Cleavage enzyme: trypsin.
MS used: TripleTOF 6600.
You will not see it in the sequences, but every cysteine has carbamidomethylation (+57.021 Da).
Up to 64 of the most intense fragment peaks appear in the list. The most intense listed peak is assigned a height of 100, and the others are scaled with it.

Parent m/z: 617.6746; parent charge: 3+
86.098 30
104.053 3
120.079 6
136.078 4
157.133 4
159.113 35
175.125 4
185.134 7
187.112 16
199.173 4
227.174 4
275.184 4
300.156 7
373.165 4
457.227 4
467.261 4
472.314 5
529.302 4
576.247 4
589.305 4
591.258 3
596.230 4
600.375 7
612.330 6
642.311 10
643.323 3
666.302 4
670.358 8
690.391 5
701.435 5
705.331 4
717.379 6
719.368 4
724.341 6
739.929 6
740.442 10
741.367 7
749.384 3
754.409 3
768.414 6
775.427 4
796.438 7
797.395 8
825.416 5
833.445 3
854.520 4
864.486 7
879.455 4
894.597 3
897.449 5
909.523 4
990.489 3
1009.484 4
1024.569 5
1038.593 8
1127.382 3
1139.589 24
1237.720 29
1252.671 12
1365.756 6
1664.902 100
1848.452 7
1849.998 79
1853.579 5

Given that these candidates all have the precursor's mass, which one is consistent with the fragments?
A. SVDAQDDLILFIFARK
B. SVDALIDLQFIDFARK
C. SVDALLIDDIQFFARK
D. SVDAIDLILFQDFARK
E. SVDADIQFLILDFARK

It is C, SVDALLIDDIQFFARK.

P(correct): 99%
Explained peaks: y6 796.44 | y7 +I 909.52 | y8 +D 1024.57 | y9 +D 1139.59 | y10 +I 1252.67 | y11 +L 1365.76 | y12^2+ +L 739.93 | y13^2+ +A 775.43 | y14 +D 1664.90 | b4 373.17 | a2 159.11 | int(LL) 227.17 | int(DAL) 300.16 | int(LIDD) 457.23 | imm. L/I 86.10 | imm. F 120.08